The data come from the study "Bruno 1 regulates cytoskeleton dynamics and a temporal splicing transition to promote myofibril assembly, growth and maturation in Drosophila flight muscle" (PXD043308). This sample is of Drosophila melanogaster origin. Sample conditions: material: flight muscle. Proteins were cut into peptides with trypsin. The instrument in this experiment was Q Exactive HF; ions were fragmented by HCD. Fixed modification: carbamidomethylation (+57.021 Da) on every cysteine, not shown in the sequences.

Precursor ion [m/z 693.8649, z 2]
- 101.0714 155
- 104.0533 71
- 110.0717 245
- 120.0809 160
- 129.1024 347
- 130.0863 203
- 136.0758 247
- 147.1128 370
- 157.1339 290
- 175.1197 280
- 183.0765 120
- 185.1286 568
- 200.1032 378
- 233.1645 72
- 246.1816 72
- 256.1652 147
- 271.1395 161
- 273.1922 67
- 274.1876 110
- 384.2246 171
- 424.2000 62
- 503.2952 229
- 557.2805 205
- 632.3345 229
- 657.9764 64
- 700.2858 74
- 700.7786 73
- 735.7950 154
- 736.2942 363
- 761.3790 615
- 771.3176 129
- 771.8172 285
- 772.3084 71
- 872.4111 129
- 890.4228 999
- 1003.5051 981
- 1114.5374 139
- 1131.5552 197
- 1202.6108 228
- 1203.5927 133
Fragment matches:
  175.1197 y_1 +R
  274.1876 y_2 +V
  503.2952 y_4 +TQ
  632.3345 y_5 +E
  761.3790 y_6 +E
  890.4228 y_7 +E
  1003.5051 y_8 +L
  1131.5552 y_9 +Q
  1202.6108 y_10 +A
  185.1286 b_2 +LA
  256.1652 b_3 +A
  384.2246 b_4 +Q
  872.4111 y_7-H2O
  1114.5374 y_9-NH3
  557.2805 y_9-H2O++
  157.1339 a_2
  200.1032 internal-AQ
  271.1395 internal-AAQ
  101.0714 Imm-Q
Ranked matches: {"LAAQLEEETQVR": 0.99}
Modified residues: none
Elemental formula: C58H99N17O22
Precursor mass error: +0.1 ppm
Explained intensity: 65%
Bonds covered: 9 of 11
Peptide ends: one end was not made by the enzyme